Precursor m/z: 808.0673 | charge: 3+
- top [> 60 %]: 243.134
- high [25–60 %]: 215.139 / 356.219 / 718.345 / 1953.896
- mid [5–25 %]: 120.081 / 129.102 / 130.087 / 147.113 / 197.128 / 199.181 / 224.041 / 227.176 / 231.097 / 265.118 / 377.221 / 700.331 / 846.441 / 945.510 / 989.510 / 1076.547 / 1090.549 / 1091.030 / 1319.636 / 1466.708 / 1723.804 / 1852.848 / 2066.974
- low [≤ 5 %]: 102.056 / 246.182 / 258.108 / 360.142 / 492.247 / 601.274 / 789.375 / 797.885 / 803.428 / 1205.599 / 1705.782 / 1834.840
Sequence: LELLTEEQFNEMVKPEDMVK (confidence 99%)
Modified residues: none
Elemental formula: C106H172N24O36S2
Share of listed intensity explained: 88%
Source protein: Fumarate hydratase class II (fumC, P07343)
Protein's organism: Bacillus subtilis
Marked peaks: 102.056 Imm-E | 120.081 Imm-F | 129.102 y1-H2O | 130.087 y1-NH3 | 147.113 y1 | 199.181 LL-CO internal | 215.139 a2 | 227.176 LL internal | 231.097 TE internal | 243.134 b2 | 246.182 y2 | 258.108 EQ internal | 356.219 b3 | 360.142 TEE internal | 377.221 y3 | 492.247 y4 | 700.331 y6-H2O | 718.345 y6 | 789.375 y13-NH3++ | 797.885 y13++ | 846.441 y7 | 945.510 y8 | 1076.547 y9 | 1205.599 y10 | 1319.636 y11 | 1466.708 y12 | 1705.782 y14-H2O | 1723.804 y14 | 1834.840 y15-H2O | 1852.848 y15 | 1953.896 y16 | 2066.974 y17

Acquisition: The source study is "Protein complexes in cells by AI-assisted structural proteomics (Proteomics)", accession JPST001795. The biological material was derived from Bacillus subtilis subsp. subtilis str. 168. Sample details: strain: 168. Digest: trypsin. MS/MS acquired on Q Exactive.